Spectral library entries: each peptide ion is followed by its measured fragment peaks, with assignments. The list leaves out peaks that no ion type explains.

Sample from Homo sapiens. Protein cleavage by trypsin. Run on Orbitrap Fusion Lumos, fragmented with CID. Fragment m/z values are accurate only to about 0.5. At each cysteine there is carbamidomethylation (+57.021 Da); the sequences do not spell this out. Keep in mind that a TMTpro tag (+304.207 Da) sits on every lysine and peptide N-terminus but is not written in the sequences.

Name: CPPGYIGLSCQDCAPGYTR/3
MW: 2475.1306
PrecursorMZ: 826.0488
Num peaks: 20
276.15 8 y2
465.33 49 b1
466.28 10 b1 M+1
525.28 9 y9-H2O++ or b7++
575.39 8 y5-H2O
581.87 7 b8++
593.34 100 y5
594.31 44 y5 M+1
664.43 14 y6
665.35 6 y6 M+1
879.48 14 b5
897.99 18 b13-H2O++
939.46 9 y8
942.48 10 b14++
992.61 24 b6
993.51 16 b6 M+1
1049.64 6 b7
1101.09 6 b17++
1162.65 24 b8
1163.70 18 b8 M+1
Certainty: 99%

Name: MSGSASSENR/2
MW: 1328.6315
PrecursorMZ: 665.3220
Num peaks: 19
272.14 14 y2-NH3
289.23 43 y2
408.30 9 a1
436.29 38 b1
523.34 15 b2
592.24 9 y5
650.40 9 b4-NH3
656.35 56 parent-H2O++
738.43 17 b5
807.34 19 y8
825.51 22 b6
894.45 72 y9
895.40 12 y9 M+1
912.50 14 b7
1023.50 16 b8-H2O
1041.53 100 b8
1042.53 17 b8 M+1
1155.60 26 b9
1156.59 9 b9 M+1
Certainty: 99%